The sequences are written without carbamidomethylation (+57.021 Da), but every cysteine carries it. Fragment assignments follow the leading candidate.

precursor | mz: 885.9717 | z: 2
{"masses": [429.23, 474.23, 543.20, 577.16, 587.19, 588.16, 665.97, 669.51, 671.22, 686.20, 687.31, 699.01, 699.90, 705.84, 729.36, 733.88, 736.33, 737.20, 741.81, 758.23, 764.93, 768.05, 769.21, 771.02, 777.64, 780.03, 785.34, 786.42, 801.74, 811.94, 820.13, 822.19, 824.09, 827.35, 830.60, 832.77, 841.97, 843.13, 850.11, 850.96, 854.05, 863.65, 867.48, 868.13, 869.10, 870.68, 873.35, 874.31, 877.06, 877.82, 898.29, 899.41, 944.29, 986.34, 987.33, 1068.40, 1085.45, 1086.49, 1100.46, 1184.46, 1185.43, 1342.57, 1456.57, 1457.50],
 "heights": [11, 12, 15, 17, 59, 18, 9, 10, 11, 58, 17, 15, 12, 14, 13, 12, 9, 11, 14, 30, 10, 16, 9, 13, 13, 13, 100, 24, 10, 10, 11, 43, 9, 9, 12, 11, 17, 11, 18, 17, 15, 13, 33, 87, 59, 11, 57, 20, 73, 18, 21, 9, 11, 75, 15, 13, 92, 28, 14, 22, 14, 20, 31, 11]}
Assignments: 429.23 [y4+]; 543.20 [y5+ +N]; 671.22 [y6+ +Q]; 758.23 [y7+ +S]; 873.35 [y8+ +D]; 986.34 [y9+ +L]; 1085.45 [y10+ +V]; 1184.46 [y11+ +V]; 474.23 [b4+]; 587.19 [b5+ +L]; 686.20 [b6+ +V]; 785.34 [b7+ +V]; 898.29 [b8+ +L]; 1100.46 [b10+ +DS]; 1342.57 [b12+ +QN]; 1456.57 [b13+ +N]; 1068.40 [y10-NH3+]; 877.06 [precursor-H2O++]; 588.16 [b5+ M+1]; 687.31 [b6+ M+1]; 786.42 [b7+ M+1]; 874.31 [y8+ M+1]; 899.41 [b8+ M+1]; 987.33 [y9+ M+1]; 1086.49 [y10+ M+1]; 1185.43 [y11+ M+1]; 1457.50 [b13+ M+1]
Peptide candidates:
#1 (+26.02)-LGYNLVVLDSQNNPAK (confidence 0.85)
Mods: an acetaldehyde adduct on the N-terminus | Matched intensity: 58% | Cleavages seen: 10 of 15 | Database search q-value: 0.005 | Source protein: Ribose import binding protein RbsB (rbsB, P02925) | Organism: Escherichia coli | Observed mass: 1769.929 Da | Order not shown by the fragments: L1-N4, P14-K16

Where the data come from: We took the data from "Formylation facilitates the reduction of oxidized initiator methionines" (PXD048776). Origin (species): Escherichia coli. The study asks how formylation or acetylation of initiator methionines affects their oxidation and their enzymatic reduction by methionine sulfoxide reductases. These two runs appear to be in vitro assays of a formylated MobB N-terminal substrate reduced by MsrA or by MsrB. Conditions of this sample: method: C18 nanoLC, Orbitrap Fusion Lumos, positive mode, DDA CID. Protease for the digest: trypsin. Fragmentation | CID. Fragments were measured at unit resolution, so match them within 0.5 m/z.